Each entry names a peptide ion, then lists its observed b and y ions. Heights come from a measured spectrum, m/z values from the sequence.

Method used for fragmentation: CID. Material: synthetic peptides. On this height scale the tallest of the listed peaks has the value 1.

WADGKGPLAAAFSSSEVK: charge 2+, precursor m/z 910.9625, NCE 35
258.124  0.002 [b2],
373.151  0.057 [b3],
375.224  0.013 [y3],
430.172  0.043 [b4],
462.256  0.035 [y4],
463.235  0.015 [y9²⁺],
484.253  0.005 [b10²⁺],
549.288  0.047 [y5],
555.295  0.010 [y11²⁺],
558.267  0.130 [b5],
593.306  0.020 [b12²⁺],
615.289  0.118 [b6],
632.333  0.011 [y13²⁺],
636.320  0.115 [y6],
680.338  0.013 [b14²⁺],
696.380  0.088 [y14²⁺],
712.341  0.016 [b7],
723.854  0.011 [b15²⁺],
724.891  0.523 [y15²⁺],
782.404  0.291 [y16²⁺],
783.388  0.156 [y7],
788.376  0.042 [b16²⁺],
817.923  0.077 [y17²⁺],
825.425  0.089 [b8],
837.910  0.063 [b17²⁺],
854.425  0.234 [y8],
896.462  0.114 [b9],
925.463  0.232 [y9],
967.500  0.121 [b10],
996.500  0.197 [y10],
1038.537  0.069 [b11],
1109.584  0.020 [y11],
1185.605  0.098 [b12],
1206.636  0.314 [y12],
1263.658  1.000 [y13],
1272.637  0.040 [b13],
1359.669  0.024 [b14],
1391.753  0.027 [y14],
1446.701  0.020 [b15],
1448.774  0.036 [y15],
1563.801  0.010 [y16],
1575.744  0.096 [b16],
1634.838  0.001 [y17],
1674.812  0.035 [b17]

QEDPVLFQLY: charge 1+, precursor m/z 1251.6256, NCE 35
373.135  0.026 [b3],
423.224  0.018 [y3],
569.257  0.053 [b5],
570.292  0.072 [y4],
682.341  0.241 [b6],
683.376  0.125 [y5],
829.409  0.645 [b7],
879.497  0.352 [y7],
957.468  0.659 [b8],
994.524  0.107 [y8],
1070.552  1.000 [b9],
1123.567  0.005 [y9]

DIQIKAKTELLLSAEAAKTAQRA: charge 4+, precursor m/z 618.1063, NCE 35
223.130  0.006 [y4²⁺],
225.470  0.016 [y6³⁺],
229.118  0.241 [b2],
246.156  0.059 [y2],
249.149  0.016 [y7³⁺],
266.501  0.011 [b7³⁺],
273.653  0.030 [y5²⁺],
299.682  0.009 [b5²⁺],
300.183  0.021 [b8³⁺],
335.200  0.009 [b6²⁺],
337.701  0.053 [y6²⁺],
339.521  0.052 [y10³⁺],
343.198  0.015 [b9³⁺],
357.177  0.309 [b3],
368.532  0.018 [y11³⁺],
373.219  0.053 [y7²⁺],
374.215  0.091 [y3],
399.248  0.048 [b7²⁺],
406.226  0.033 [y12³⁺],
408.738  0.190 [y8²⁺],
418.587  0.033 [b11³⁺],
445.252  0.219 [y4],
449.771  0.057 [b8²⁺],
456.282  0.053 [b12³⁺],
470.261  0.182 [b4],
473.259  0.104 [y9²⁺],
481.616  0.034 [y14³⁺],
485.292  0.061 [b13³⁺],
508.778  0.260 [y10²⁺],
508.971  0.260 [b14³⁺],
514.293  0.136 [b9²⁺],
524.630  0.079 [y15³⁺],
546.299  0.641 [y5],
552.294  1.000 [y11²⁺],
558.312  0.405 [y16³⁺],
570.835  0.185 [b10²⁺],
575.665  0.132 [b16³⁺],
598.356  0.293 [b5],
599.344  0.462 [b17³⁺],
601.011  0.252 [y17³⁺],
608.836  0.960 [y12²⁺],
624.690  0.037 [y18³⁺],
627.377  0.073 [b11²⁺],
642.042  0.050 [b18³⁺],
665.378  0.672 [y13²⁺],
667.388  0.306 [y19³⁺],
669.393  0.208 [b6],
674.394  0.197 [y6],
675.725  0.204 [b19³⁺],
699.404  0.231 [b20³⁺],
721.920  0.812 [y14²⁺],
727.435  0.221 [b13²⁺],
742.090  0.940 [b21³⁺],
745.432  0.207 [y7],
785.464  0.127 [y22³⁺],
786.441  0.335 [y15²⁺],
794.123  0.150 [b22³⁺],
797.488  0.313 [b7],
816.469  0.173 [y8],
827.475  0.901 [b15²⁺],
836.965  0.164 [y16²⁺],
862.993  0.076 [b16²⁺],
898.512  0.178 [b17²⁺],
898.536  0.178 [b8],
901.013  0.054 [y17²⁺],
936.531  0.169 [y18²⁺],
945.511  0.054 [y9],
1000.579  0.040 [y19²⁺],
1013.083  0.010 [b19²⁺],
1016.548  0.082 [y10],
1027.578  0.034 [b9],
1048.602  0.013 [b20²⁺],
1103.580  0.038 [y11],
1112.631  0.004 [b21²⁺],
1140.662  0.028 [b10],
1177.692  0.004 [y22²⁺],
1190.682  0.004 [b22²⁺],
1216.664  0.019 [y12],
1253.746  0.009 [b11],
1329.749  0.007 [y13],
1366.830  0.012 [b12],
1442.833  0.001 [y14],
1524.900  0.001 [b14]

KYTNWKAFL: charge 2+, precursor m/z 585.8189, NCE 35
254.132  0.031 [b4²⁺],
279.170  0.382 [y2],
292.166  0.152 [b2],
347.171  0.101 [b5²⁺],
350.207  0.053 [y3],
389.716  0.003 [y6²⁺],
393.213  0.073 [b3],
411.219  0.022 [b6²⁺],
440.240  0.010 [y7²⁺],
446.737  0.137 [b7²⁺],
478.302  0.199 [y4],
507.256  0.088 [b4],
520.272  1.000 [b8²⁺],
521.771  0.051 [y8²⁺],
664.382  0.129 [y5],
693.336  0.236 [b5],
778.425  0.127 [y6],
821.430  0.458 [b6],
879.472  0.474 [y7],
892.468  0.350 [b7],
1039.536  0.038 [b8],
1042.536  0.450 [y8]

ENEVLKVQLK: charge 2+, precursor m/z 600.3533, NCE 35
244.093  0.091 [b2],
260.197  0.153 [y2],
308.213  0.008 [y5²⁺],
357.195  0.016 [b6²⁺],
364.755  0.014 [y6²⁺],
373.135  0.202 [b3],
388.255  0.165 [y3],
406.729  0.003 [b7²⁺],
414.289  0.072 [y7²⁺],
470.759  0.091 [b8²⁺],
472.204  0.094 [b4],
478.811  0.219 [y8²⁺],
487.324  0.600 [y4],
527.301  0.063 [b9²⁺],
535.832  0.590 [y9²⁺],
585.288  0.116 [b5],
615.419  0.652 [y5],
713.383  0.038 [b6],
728.503  1.000 [y6],
812.451  0.113 [b7],
827.571  0.437 [y7],
940.510  0.106 [b8],
956.614  0.187 [y8],
1053.594  0.157 [b9],
1070.657  0.007 [y9]

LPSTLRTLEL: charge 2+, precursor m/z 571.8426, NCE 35
211.144  0.072 [b2],
261.145  0.038 [y2],
298.176  0.017 [b3],
374.229  0.014 [y3],
385.232  0.016 [b7²⁺],
399.224  0.033 [b4],
423.258  0.009 [y7²⁺],
466.774  0.020 [y8²⁺],
475.276  0.025 [y4],
506.295  0.716 [b9²⁺],
512.308  0.023 [b5],
515.301  1.000 [y9²⁺],
631.377  0.095 [y5],
668.409  0.053 [b6],
744.461  0.087 [y6],
769.457  0.050 [b7],
845.509  0.078 [y7],
882.541  0.204 [b8],
932.541  0.259 [y8],
1011.583  0.074 [b9],
1029.594  0.065 [y9]

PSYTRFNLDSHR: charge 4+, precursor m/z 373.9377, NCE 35
133.741  0.005 [y3³⁺],
156.593  0.257 [y2²⁺],
172.084  0.001 [y4³⁺],
175.119  0.139 [y1],
185.092  0.075 [b2],
200.109  1.000 [y3²⁺],
257.622  0.039 [y4²⁺],
303.156  0.035 [b5²⁺],
312.178  0.137 [y2],
314.164  0.026 [y5²⁺],
348.155  0.010 [b3],
376.690  0.013 [b6²⁺],
382.532  0.019 [y9³⁺],
399.210  0.238 [y3],
433.711  0.215 [b7²⁺],
436.886  0.270 [y10³⁺],
440.211  0.017 [b11³⁺],
444.720  0.010 [y7²⁺],
449.203  0.015 [b4],
490.253  0.095 [b8²⁺],
514.237  0.147 [y4],
522.770  0.023 [y8²⁺],
547.767  0.641 [b9²⁺],
573.294  0.294 [y9²⁺],
591.283  0.010 [b10²⁺],
605.304  0.018 [b5],
627.321  0.014 [y5],
654.826  0.023 [y10²⁺],
659.812  0.001 [b11²⁺],
698.342  0.001 [y11²⁺],
741.364  0.003 [y6],
752.373  0.009 [b6],
866.416  0.007 [b7],
888.432  0.001 [y7],
979.500  0.003 [b8]

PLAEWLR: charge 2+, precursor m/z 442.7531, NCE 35
175.119  0.021 [y1],
211.144  0.209 [b2],
282.181  0.064 [b3],
288.203  0.021 [y2],
302.166  0.001 [y4²⁺],
337.685  0.001 [y5²⁺],
394.227  0.007 [y6²⁺],
411.224  0.057 [b4],
474.282  0.111 [y3],
597.303  0.012 [b5],
603.325  0.155 [y4],
674.362  1.000 [y5],
710.387  0.022 [b6],
787.446  0.159 [y6]

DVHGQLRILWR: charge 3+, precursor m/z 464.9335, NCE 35
175.119  0.023 [y1],
181.103  0.001 [y2²⁺],
205.095  0.003 [b4²⁺],
215.103  0.019 [b2],
269.124  0.001 [b5²⁺],
294.187  0.004 [y4²⁺],
325.666  0.008 [b6²⁺],
352.162  0.103 [b3],
361.198  0.016 [y2],
372.237  0.012 [y5²⁺],
403.717  0.024 [b7²⁺],
409.183  0.008 [b4],
428.779  0.027 [y6²⁺],
460.259  0.003 [b8²⁺],
474.282  0.014 [y3],
492.809  0.040 [y7²⁺],
516.801  0.013 [b9²⁺],
521.319  1.000 [y8²⁺],
537.242  0.007 [b5],
587.366  0.030 [y4],
589.849  0.865 [y9²⁺],
609.841  0.017 [b10²⁺],
639.383  0.009 [y10²⁺],
650.326  0.005 [b6],
743.468  0.001 [y5],
806.427  0.001 [b7],
856.552  0.001 [y6],
919.511  0.001 [b8],
984.610  0.001 [y7],
1032.595  0.001 [b9],
1218.674  0.001 [b10]